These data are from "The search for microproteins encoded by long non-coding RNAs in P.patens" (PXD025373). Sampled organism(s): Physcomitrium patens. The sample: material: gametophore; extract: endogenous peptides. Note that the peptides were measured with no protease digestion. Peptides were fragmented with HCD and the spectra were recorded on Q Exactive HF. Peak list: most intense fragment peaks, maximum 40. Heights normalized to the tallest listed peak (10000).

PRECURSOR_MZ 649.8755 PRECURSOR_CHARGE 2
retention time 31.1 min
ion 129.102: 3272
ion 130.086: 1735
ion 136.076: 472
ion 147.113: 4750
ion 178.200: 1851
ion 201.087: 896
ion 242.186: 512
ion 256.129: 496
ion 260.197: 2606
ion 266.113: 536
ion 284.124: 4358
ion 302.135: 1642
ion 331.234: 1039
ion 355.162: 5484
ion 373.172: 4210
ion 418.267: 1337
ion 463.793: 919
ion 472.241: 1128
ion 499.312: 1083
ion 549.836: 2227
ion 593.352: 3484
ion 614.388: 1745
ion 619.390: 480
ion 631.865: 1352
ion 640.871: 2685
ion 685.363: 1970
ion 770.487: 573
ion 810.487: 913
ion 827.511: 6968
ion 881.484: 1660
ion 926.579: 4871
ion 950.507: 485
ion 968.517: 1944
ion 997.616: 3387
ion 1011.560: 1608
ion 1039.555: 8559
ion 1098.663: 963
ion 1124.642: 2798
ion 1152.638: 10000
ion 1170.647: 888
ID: (ac)-ASTAVGRPVSALK - high, 99%
Modified residues: acetylation on the N-terminus
Chemical formula: C56H99N17O18
Calculated monoisotopic mass: 1297.7354 Da
Error: +0.8 ppm
Share of listed intensity explained: 94%
Observed mass: 1297.736 Da
Residues whose order the peaks leave open: P8-V9
Identified fragments:
- y1-H2O+, 129.10
- y1-NH3+, 130.09
- y1+, 147.11
- b2+, 201.09
- y2-H2O+, 242.19
- y2+, 260.20
- b3-H2O+, 284.12
- b3+, 302.14
- y3+, 331.23
- b4-H2O+, 355.16
- b4+, 373.17
- y4+, 418.27
- y9++, 463.79
- b5+, 472.24
- y10++, 499.31
- y11++, 549.84
- y12++, 593.35
- y6+, 614.39
- precursor-H2O++, 640.87
- b7+, 685.36
- y7+, 770.49
- y8-NH3+, 810.49
- y8+, 827.51
- b9+, 881.48
- y9+, 926.58
- b10-H2O+, 950.51
- b10+, 968.52
- y10+, 997.62
- a11+, 1011.56
- b11+, 1039.56
- y11+, 1098.66
- a12+, 1124.64
- b12+, 1152.64